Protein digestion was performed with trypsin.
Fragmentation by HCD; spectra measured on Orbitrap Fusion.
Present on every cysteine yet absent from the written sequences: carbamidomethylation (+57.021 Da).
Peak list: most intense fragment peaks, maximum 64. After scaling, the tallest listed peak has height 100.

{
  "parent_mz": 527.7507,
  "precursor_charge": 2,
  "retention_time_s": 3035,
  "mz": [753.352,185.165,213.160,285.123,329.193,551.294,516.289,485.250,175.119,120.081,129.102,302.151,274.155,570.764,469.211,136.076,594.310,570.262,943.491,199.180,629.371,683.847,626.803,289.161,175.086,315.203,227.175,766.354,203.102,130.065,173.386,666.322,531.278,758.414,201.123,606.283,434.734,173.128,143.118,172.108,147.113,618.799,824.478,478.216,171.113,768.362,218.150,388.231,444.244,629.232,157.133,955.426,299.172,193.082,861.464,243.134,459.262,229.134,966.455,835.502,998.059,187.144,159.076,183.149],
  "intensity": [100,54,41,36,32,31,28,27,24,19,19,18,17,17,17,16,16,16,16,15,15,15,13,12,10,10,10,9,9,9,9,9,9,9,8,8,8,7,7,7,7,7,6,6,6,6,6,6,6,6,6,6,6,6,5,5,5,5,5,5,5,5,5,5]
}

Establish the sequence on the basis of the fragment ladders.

Neutral mass 1053.487 Da (precursor m/z 527.7507, 2+).

Starting from water plus a proton (19.018), the y series reads from the C-terminus:
y1 175.119: +156.101 = R
y(n) 289.161: +114.042 = a mass that would fit N, or G + G
y(n) 388.231: +99.070 = V
y(n) 551.294: +163.063 = Y
y(n) 666.322: +115.028 = D
y(n) 753.352: +87.030 = S
y(n) 955.426: +202.074 = possibly A + M, or D + S
From the last y ion to the whole peptide (MH+): 99.07 = V

Reading, N- to C-terminus: V<202.074>SDYV<114.042>R (unresolved stretches are given as masses).

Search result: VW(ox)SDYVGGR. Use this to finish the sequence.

202.074 Da is W(ox), whose residues add up to 202.074.
114.042 Da is GG, whose residues add up to 114.043.
Calculated mass 1053.488 Da; observed 1053.487 Da.

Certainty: probable
Fragment annotation: 136.076 imm Y | 175.119 y1 | 274.155 a2 | 289.161 y3 | 302.151 b2 | 388.231 y4 | 469.211 y8-H2O++ | 478.216 y8++ | 551.294 y5 | 666.322 y6 | 753.352 y7 | 955.426 y8